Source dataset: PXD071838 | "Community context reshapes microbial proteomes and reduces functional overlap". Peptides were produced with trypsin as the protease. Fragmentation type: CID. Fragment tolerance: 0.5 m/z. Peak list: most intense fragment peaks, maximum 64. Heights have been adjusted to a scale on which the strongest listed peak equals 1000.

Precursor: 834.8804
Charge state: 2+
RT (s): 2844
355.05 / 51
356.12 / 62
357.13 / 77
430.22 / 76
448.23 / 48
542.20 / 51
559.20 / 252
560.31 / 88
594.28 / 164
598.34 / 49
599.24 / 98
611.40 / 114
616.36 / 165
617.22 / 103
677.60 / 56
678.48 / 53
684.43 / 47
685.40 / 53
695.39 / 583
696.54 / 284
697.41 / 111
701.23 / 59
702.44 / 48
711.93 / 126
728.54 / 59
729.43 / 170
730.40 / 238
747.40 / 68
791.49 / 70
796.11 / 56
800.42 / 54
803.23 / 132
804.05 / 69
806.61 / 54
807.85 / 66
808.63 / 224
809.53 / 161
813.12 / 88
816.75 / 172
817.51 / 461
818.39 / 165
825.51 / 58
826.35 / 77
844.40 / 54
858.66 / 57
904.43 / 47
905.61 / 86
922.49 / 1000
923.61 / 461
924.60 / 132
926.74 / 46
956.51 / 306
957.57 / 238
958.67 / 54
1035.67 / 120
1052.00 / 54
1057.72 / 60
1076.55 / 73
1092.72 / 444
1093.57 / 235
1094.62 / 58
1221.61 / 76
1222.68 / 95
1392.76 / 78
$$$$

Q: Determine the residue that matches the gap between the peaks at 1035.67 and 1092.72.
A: Gap of 57.05 observed, consistent with residue mass 57.02 for glycine (G).

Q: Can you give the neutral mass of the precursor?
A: 1667.746 Da, found by subtracting 1.00728 from the m/z and multiplying the difference by 2.

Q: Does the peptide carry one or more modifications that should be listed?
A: Yes. To report: oxidation on M12.

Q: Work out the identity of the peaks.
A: 594.28: y5 | 695.39: y6 | 808.63: y7 | 922.49: y8 | 1035.67: y9 | 1092.72: y10 | 1221.61: y11 | 611.40: y11++ | 1392.76: y13 | 448.23: b4 | 747.40: b7 | 791.49: y7-NH3 | 904.43: y8-H2O | 905.61: y8-NH3 | 430.22: b4-H2O | 559.20: b5-H2O | 616.36: b6-H2O | 729.43: b7-H2O | 730.40: b7-NH3 | 844.40: b8-NH3 | 956.51: b9-H2O | 1057.72: b10-H2O | 696.54: y6 iso1 | 923.61: y8 iso1 | 1093.57: y10 iso1

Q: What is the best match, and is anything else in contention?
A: EFGNEGINITDM(+15.99)ANK, probability 99%